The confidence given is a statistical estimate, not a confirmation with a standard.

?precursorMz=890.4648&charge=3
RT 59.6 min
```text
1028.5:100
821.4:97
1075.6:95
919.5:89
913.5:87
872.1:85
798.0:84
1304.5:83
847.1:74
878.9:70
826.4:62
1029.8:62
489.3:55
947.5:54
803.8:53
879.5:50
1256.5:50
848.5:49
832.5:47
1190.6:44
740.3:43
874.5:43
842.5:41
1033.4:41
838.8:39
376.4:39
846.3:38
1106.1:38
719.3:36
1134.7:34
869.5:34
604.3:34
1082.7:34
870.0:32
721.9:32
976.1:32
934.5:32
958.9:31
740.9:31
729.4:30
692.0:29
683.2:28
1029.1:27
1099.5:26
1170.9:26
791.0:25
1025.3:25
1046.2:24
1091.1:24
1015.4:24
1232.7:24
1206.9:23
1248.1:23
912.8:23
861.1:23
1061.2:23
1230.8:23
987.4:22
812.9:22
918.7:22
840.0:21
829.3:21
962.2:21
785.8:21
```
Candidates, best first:
  [TMT6plex]-VLESAIAN[Deamidated]AEHNDGADIDDLK[TMT6plex] (0.98)
Modified residues: a TMT 6/10/11-plex tag on the N-terminus, deamidation on N8 and a TMT 6/10/11-plex tag on K21
Mass error: +4.8 ppm
Bond coverage: 16 of 20
Source protein: Large ribosomal subunit protein uL22 (rplV, P61177)
Protein's organism: Escherichia coli
Neutral mass: 2668.373 Da
Order taken from the database: L2-A5, E10-H11
Assignments: 376.4 y1, 489.3 y2, 604.3 y3, 719.3 y4, 832.5 y5, 947.5 y6, 1075.6 y8, 1190.6 y9, 1304.5 y10, 785.8 y12++, 821.4 y13++, 878.9 y14++, 1170.9 y20++, 729.4 b5, 842.5 b6, 913.5 b7, 1028.5 b8, 1099.5 b9, 683.2 b11++, 740.3 b12++, 798.0 b13++, 826.4 b14++, 919.5 b16++, 976.1 b17++, 1033.4 b18++, 1091.1 b19++

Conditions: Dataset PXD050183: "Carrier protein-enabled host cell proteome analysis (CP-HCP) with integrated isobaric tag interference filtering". Species of origin: Escherichia coli. Sample conditions: strain: DH5-alpha; material: cell lysate digest; medium: LB broth. Proteolysis: trypsin. Spectra were recorded on Orbitrap Fusion using CID fragmentation. Low-resolution MS/MS; allow 0.5 m/z on fragment masses.